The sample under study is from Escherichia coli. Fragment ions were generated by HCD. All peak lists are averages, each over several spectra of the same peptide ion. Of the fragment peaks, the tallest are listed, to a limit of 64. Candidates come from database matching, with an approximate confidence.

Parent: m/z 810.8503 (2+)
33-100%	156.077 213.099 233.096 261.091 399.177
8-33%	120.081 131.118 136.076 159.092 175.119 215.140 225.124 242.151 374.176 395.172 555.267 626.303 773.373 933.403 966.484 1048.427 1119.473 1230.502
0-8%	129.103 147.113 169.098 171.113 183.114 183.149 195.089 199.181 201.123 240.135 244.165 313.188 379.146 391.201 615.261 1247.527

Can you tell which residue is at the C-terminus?
H, that is, histidine.

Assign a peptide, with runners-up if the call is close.
1) MELQADC(cam)FAGVWGH, probability 0.99

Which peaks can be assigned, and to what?
120.081 is imm(F) | 156.077 is y1 | 159.092 is imm(W) | 195.089 is y2-H2O | 213.099 is y2 | 233.096 is a2 | 242.151 is internal-LQ | 261.091 is b2 | 313.188 is internal-LQA | 374.176 is b3 | 379.146 is internal-C(cam)FA | 399.177 is y3 | 555.267 is y5 | 615.261 is y11-H2O++ | 626.303 is y6 | 773.373 is y7 | 933.403 is y8 | 1048.427 is y9 | 1119.473 is y10 | 1230.502 is y11-NH3 | 1247.527 is y11